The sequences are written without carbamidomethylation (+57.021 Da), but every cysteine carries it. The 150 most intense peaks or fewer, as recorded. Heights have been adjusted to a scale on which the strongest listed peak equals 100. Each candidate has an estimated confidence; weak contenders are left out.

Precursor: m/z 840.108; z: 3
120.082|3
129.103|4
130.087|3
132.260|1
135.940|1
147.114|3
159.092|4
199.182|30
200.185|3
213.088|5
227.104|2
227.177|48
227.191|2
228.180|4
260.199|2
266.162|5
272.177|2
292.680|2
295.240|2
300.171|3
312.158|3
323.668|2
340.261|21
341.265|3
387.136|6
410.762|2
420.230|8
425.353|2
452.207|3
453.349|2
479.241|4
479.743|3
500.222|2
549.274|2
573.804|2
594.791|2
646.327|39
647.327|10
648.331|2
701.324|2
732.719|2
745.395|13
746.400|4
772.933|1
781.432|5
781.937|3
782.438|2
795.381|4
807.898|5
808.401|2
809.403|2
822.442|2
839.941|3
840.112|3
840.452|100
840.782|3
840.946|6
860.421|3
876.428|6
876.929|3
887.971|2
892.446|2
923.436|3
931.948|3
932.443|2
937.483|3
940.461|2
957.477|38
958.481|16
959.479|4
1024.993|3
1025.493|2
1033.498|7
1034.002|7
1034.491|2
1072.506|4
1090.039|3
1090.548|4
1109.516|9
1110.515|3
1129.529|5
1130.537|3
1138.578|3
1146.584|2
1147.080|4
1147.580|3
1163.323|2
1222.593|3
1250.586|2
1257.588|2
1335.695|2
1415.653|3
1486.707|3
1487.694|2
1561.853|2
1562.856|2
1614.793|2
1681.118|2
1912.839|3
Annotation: b2 (227.177) | y5 (646.327) | y8 (957.477) | a2 (199.182) | b3 (340.261) | y8 iso1 (958.481) | y6 (745.395) | y5 iso1 (647.327) | y3 (420.230) | y18++ iso1 (1034.002) | y18++ (1033.498) | y16++ (876.428) | internal PEC (387.136) | y15++ (807.898) | b14++ (781.432) | internal DP (213.088) | internal HK (266.162) | y10 (1129.529) | y19++ iso1 (1090.548) | b2 iso1 (228.180) | y1-H2O (129.103) | y8 iso2 (959.479) | y6 iso1 (746.400) | y8++ (479.241) | W immonium (159.092) | y9 (1072.506) | y20++ iso1 (1147.080) | y14 (1486.707) | y7 (860.421) | y16++ iso1 (876.929) | internal WQH (452.207) | y8++ iso1 (479.743) | y1-NH3 (130.087) | y20++ iso2 (1147.580) | y10 iso1 (1130.537) | b3 iso1 (341.265) | b14++ iso1 (781.937) | y13 (1415.653) | y19++ (1090.039) | a2 iso1 (200.185) | internal PDV (312.158) | y18-NH3++ (1024.993) | internal IW (300.171) | y1 (147.114) | y17-NH3++ (931.948) | parent+++ (840.112) | y15++ iso1 (808.401) | y20++ (1146.584) | internal PE (227.104) | y2 (260.199) | y5 iso2 (648.331) | b14 (1561.853) | y17-NH3++ iso1 (932.443) | y17++ (940.461) | y4 (549.274) | b14 iso1 (1562.856) | b14++ iso2 (782.438) | y11 (1257.588) | y18-NH3++ iso1 (1025.493) | y15 (1614.793) | a4 (425.353) | internal PECL (500.222) | b4 (453.349) | internal IW-CO (272.177) | y5++ (323.668)
Candidate: LLLIWQHKASAQGDPDVPECLK [99%]
Modified residues: only the fixed ones | Monoisotopic mass: 2517.3050 Da | Cleavages seen: 19 of 21 | Observed mass: 2517.302 Da | Order not fixed by the main ion series: S10-A11

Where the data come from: Protease used: trypsin. Run on Orbitrap Exploris 480, fragmented with HCD.